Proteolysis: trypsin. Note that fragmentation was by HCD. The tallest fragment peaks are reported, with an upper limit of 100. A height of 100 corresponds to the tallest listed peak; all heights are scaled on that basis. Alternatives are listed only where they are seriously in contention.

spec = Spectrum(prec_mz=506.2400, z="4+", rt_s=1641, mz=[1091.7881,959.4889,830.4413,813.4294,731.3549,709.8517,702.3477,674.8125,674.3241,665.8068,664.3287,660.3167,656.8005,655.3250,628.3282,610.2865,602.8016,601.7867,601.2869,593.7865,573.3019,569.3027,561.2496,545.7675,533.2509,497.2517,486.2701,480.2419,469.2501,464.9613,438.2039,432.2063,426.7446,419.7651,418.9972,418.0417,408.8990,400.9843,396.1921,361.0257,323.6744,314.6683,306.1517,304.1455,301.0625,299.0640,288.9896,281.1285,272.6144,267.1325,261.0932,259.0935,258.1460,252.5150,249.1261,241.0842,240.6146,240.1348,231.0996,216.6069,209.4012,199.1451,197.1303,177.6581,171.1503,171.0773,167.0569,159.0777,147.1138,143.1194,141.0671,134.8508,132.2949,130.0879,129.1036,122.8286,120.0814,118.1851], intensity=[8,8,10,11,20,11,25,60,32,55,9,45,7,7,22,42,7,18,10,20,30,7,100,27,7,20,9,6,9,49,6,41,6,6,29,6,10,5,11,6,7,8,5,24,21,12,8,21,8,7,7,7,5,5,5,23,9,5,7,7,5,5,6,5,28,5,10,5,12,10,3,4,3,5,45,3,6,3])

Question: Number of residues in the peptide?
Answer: Residue count: 17.

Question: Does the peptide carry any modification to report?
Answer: Yes. What should be reported: oxidation on M2.

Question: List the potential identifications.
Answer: RM[Oxidation]QEIEEMEKESGPGQK 99%

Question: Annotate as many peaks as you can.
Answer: y1-H2O = 129.1036, y1-NH3 = 130.0879, y1 = 147.1138, b3++ = 216.6069, int(EE-CO) = 231.0996, int(EE-H2O) = 241.0842, y2-NH3 = 258.1460, int(EE) = 259.0935, int(EM) = 261.0932, b4-NH3++ = 272.6144, b4++ = 281.1285, b2 = 304.1455, b3 = 432.2063, y5-NH3 = 469.2501, y9++ = 480.2419, y5 = 486.2701, b4-CH4SO = 497.2517, a4 = 533.2509, y10++ = 545.7675, b4 = 561.2496, y6 = 573.3019, y11-H2O++ = 601.2869, y11++ = 610.2865, y12-H2O++ = 665.8068, y12++ = 674.8125, y7 = 702.3477, y13++ = 731.3549, y8 = 830.4413, y9 = 959.4889

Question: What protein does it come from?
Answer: SRSF protein kinase 1 (SRPK1, Q96SB4), residues 285 to 301.